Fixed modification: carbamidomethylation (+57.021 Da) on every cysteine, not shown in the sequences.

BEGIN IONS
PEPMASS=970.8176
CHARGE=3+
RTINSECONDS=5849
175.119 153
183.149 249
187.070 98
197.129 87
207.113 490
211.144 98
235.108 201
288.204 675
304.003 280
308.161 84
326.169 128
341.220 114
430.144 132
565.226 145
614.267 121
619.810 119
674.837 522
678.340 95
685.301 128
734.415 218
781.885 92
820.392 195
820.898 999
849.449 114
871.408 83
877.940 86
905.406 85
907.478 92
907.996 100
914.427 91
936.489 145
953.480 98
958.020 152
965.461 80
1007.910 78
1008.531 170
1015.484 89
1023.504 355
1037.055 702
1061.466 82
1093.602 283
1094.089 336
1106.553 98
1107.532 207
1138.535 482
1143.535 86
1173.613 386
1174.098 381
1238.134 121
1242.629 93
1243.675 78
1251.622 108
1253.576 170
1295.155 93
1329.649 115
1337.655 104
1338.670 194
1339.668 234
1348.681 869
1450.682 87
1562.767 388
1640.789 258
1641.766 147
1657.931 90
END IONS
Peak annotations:
- y1 +R, 175.119
- y2 +I, 288.204
- y6, 734.415
- y7 +D, 849.449
- y8 +S, 936.489
- y9 +S, 1023.504
- y10 +D, 1138.535
- y11 +I, 1251.622
- y12 +P, 1348.681
- y12(2+), 674.837
- y17(2+), 958.020
- y18(2+) +T, 1008.531
- y19(2+) +G, 1037.055
- y20(2+) +L, 1093.602
- y21(2+) +C, 1173.613
- y22(2+) +E, 1238.134
- y23(2+) +N, 1295.155
- y24(2+) +S, 1338.670
- b2 +SF, 235.108
- b5 +SNE, 565.226
- b11, 1253.576
- b14 +PVI, 1562.767
- b14(2+), 781.885
- b16-H2O(2+), 877.940
- a2, 207.113
- IP-CO internal, 183.149
- PV internal, 197.129
- IP internal, 211.144
- PID internal, 326.169
Match: SFSNECLGTTRPVIPIDSSDFALDIR
ID confidence: firm
Next best: -
Mods: only the fixed ones
Calculated monoisotopic mass: 2909.4229 Da
Share of listed intensity explained: 59%
Bonds covered: 18 of 25
Residues whose order the peaks leave open: S1-F2, T10-R11, P12-I14, F21-D24

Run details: The analysed material came from Bos taurus. Conditions of this sample: material: hypothalamic arcuate nucleus. Enzymatic digestion was performed using trypsin. Mass spectrometer Q Exactive HF, fragmentation HCD.